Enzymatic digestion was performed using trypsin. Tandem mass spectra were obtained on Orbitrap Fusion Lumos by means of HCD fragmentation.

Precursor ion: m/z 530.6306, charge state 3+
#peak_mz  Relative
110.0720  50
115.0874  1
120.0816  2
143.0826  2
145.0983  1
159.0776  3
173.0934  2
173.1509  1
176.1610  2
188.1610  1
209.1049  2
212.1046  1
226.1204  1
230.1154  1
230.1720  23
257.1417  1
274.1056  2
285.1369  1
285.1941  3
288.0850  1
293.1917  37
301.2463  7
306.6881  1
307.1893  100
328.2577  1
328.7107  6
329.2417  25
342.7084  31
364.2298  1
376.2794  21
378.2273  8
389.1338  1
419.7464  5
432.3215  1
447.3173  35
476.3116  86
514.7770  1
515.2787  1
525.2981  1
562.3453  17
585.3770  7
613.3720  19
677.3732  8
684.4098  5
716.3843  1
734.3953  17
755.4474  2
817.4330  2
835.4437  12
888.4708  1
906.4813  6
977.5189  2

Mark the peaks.
* 376.2794 = y1 +K(tmt)
* 447.3173 = y2 +A
* 562.3453 = y3 +D
* 677.3732 = y4 +D
* 734.3953 = y5 +G
* 835.4437 = y6 +T
* 906.4813 = y7 +A
* 977.5189 = y8 +A
* 329.2417 = b1 +(tmt)-V
* 476.3116 = b2 +F
* 613.3720 = b3 +H
* 307.1893 = b3²⁺
* 684.4098 = b4 +A
* 342.7084 = b4²⁺
* 755.4474 = b5 +A
* 378.2273 = b5²⁺
* 514.7770 = b8²⁺ +TGD
* 716.3843 = y5-H2O
* 817.4330 = y6-H2O
* 888.4708 = y7-H2O
* 419.7464 = b6-H2O²⁺
* 301.2463 = a1
* 585.3770 = a3
* 115.0874 = int. AA-CO
* 143.0826 = int. AA
* 145.0983 = int. AT-CO
* 159.0776 = int. TG
* 173.0934 = int. AT
* 209.1049 = int. HA
* 212.1046 = int. ATG-H2O
* 230.1154 = int. ATG
* 257.1417 = int. FH-CO
* 274.1056 = int. TGD
* 285.1369 = int. FH
* 288.0850 = int. GDD
* 389.1338 = int. TGDD
* 110.0720 = imm. H
* 120.0816 = imm. F
* 230.1720 = tag ion
* 515.2787 = b8²⁺+i

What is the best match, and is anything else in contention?
(tmt)-VFHAATGDDAK(tmt)
Probability correct: 99%